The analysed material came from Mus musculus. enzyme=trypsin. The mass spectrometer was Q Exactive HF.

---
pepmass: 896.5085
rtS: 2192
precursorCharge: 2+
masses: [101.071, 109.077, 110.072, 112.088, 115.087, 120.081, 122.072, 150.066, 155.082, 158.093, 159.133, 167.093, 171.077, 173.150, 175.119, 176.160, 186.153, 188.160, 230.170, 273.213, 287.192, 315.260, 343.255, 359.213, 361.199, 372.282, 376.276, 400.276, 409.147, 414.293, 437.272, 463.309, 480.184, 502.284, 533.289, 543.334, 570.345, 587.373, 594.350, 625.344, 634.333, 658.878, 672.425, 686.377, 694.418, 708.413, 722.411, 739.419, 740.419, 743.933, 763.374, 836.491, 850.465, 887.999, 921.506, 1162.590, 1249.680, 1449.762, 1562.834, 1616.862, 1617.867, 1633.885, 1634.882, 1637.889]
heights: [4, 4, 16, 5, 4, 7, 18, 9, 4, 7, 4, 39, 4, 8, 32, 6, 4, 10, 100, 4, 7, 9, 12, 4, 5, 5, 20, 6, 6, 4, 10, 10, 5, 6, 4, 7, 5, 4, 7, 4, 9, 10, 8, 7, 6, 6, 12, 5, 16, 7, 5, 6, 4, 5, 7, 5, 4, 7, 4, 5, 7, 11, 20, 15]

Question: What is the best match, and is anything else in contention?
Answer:
- [TMT6plex]-LAEK[TMT6plex]EETGVAMR, firm

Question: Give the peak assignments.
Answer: imm. R-NH3 112.088 | y1-NH3 158.093 | y1 175.119 | tag ion 230.170 | a1 315.260 | b1 343.255 | b2 414.293 | y5 533.289 | b3 543.334 | y9++ 625.344 | y6 634.333 | b8++ 658.878 | b9++ 708.413 | b10++ 743.933 | y7 763.374 | precursor-NH3++ 887.999 | y9 1249.680 | y11 1449.762

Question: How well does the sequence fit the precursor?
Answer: Computed m/z 896.5056, giving +3.3 ppm error.

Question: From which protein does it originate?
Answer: Protein-glutamine gamma-glutamyltransferase 2 (Tgm2, P21981), residues 465 to 476.